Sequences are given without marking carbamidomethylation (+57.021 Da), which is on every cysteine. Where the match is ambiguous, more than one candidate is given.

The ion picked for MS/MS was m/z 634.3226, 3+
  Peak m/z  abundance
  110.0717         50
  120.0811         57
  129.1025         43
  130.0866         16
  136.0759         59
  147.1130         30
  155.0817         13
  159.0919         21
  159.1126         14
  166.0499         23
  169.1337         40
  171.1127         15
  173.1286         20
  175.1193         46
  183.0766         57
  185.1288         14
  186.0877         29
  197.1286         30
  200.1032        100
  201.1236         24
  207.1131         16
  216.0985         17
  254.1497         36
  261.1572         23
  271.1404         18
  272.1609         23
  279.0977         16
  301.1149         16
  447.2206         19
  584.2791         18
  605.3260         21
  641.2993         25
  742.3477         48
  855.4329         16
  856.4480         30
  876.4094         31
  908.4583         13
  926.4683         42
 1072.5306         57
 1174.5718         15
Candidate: AQASLAANTFAITGHGENK
Assignment confidence: 99%
Mass error: +1.1 ppm
Share of listed intensity explained: 63%
Bonds covered: 10 of 18
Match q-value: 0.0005
Stretches of unproven order: A1-Q2, S4-F10, G16-E17
Ions assigned: {"imm H": 110.07, "imm F": 120.08, "y1-H2O": 129.10, "y1-NH3": 130.09, "y1": 147.11, "int(SL-CO)": 173.13, "b2-NH3": 183.08, "int(LA)": 185.13, "int(AN)": 186.09, "b2": 200.10, "int(SL)": 201.12, "int(NT)": 216.10, "int(ASL-H2O)": 254.15, "y2": 261.16, "b3": 271.14, "int(ASL)": 272.16, "int(GEN)": 301.11, "y4": 447.22, "y5": 584.28, "y6": 641.30, "y7": 742.35, "y8": 855.43, "y9-H2O": 908.46, "y9": 926.47}

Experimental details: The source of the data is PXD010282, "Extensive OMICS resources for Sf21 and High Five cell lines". The study's record names Spodoptera frugiperda and Trichoplusia ni. The sample: strain: Sf21; material: cells; extract: tryptic peptides, high pH reversed-phase prefractionated; method: MaxQuant Andromeda peak list, HCD FTMS. The sample was digested using trypsin. Multiply charged fragments may be listed at their singly charged m/z, since the data were charge-deconvoluted.